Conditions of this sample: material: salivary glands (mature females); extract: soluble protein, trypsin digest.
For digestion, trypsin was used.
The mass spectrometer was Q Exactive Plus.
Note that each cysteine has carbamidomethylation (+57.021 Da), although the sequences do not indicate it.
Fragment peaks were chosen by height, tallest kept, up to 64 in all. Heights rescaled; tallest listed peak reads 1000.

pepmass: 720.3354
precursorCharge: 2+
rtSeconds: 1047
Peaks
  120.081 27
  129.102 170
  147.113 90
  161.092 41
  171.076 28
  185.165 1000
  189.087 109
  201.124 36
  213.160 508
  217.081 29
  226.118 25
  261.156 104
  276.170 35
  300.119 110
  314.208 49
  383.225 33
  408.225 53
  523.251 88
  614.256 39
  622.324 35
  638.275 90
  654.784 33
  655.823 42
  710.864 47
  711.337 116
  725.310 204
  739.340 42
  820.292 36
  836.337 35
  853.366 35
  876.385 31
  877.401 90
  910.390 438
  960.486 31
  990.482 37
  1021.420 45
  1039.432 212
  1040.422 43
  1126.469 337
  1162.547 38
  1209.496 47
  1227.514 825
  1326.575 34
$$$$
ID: IVTSEGQSDDFNK
Posterior probability: 0.99
Next best: none
Modified residues: none; Chemical formula: C60H94N16O25; Monoisotopic mass: 1438.6576 Da; Precursor error: -0.9 ppm; Share of listed intensity explained: 88%; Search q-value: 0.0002
Assigned peaks: immonium F at 120.081; y1-H2O+ at 129.102; y1+ at 147.113; int(TS-CO) at 161.092; int(TS-H2O) at 171.076; a2+ at 185.165; int(TS) at 189.087; int(VT) at 201.124; b2+ at 213.160; int(SE) at 217.081; y2+ at 261.156; b3+ at 314.208; b4-H2O+ at 383.225; y3+ at 408.225; y4+ at 523.251; y11++ at 614.256; y5+ at 638.275; y12-H2O++ at 654.784; parent-H2O++ at 711.337; y6+ at 725.310; y7-NH3+ at 836.337; y7+ at 853.366; y8+ at 910.390; y9-H2O+ at 1021.420; y9+ at 1039.432; y10+ at 1126.469; y11-H2O+ at 1209.496; y11+ at 1227.514; y12+ at 1326.575